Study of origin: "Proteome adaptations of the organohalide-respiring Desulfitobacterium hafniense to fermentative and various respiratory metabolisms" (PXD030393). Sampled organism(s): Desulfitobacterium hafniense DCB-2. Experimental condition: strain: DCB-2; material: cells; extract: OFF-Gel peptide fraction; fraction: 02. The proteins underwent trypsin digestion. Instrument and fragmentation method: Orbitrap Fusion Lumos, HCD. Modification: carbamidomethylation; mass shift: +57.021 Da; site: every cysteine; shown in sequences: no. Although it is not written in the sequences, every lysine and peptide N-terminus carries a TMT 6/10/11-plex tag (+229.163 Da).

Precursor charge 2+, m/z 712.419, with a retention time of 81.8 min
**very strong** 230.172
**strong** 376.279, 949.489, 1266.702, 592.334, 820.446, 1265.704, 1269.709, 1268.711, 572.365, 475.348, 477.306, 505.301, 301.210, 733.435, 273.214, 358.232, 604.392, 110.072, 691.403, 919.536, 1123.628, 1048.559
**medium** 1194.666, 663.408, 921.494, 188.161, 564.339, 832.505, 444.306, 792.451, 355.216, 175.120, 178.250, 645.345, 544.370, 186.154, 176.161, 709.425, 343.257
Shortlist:
1. LAEAGEFTK [55%]
What each peak is: 230.17 cleaved tag, 343.26 b1, 376.28 y1, 792.45 y5-H2O, 1048.56 b8